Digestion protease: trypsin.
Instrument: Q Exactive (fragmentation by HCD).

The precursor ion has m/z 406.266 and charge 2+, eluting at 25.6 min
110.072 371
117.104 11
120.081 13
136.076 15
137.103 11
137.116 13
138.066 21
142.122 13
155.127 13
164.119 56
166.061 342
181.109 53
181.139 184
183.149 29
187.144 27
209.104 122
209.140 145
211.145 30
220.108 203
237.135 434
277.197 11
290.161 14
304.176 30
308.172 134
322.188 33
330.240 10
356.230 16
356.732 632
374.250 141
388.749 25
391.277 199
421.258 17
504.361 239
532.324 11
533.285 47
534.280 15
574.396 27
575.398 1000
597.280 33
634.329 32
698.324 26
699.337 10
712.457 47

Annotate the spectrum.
{"181.14": "y1", "391.28": "y3", "504.36": "y4", "575.40": "y5", "712.46": "y6", "356.73": "y6++", "237.14": "b2", "308.17": "b3", "421.26": "b4", "277.20": "y2-NH3", "374.25": "y3-NH3", "290.16": "b3-H2O", "209.14": "a2", "181.11": "int(HA-CO)", "183.15": "int(IP-CO)", "209.10": "int(HA)", "211.15": "int(IP)", "322.19": "int(HAI)", "110.07": "imm. H"}

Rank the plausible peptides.
VHAIPLR[Label:13C(6)]
Certainty: 99%
Other contenders: -

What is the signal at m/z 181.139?
The ion at m/z 181.139 is y1, corresponding to the last residue (R), charge 1+.

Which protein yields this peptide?
Guanine nucleotide-binding protein G(I)/G(S)/G(T) subunit beta-2 (GNB2, P62879), residues 90 to 96 (other genes whose proteins hold it: 2).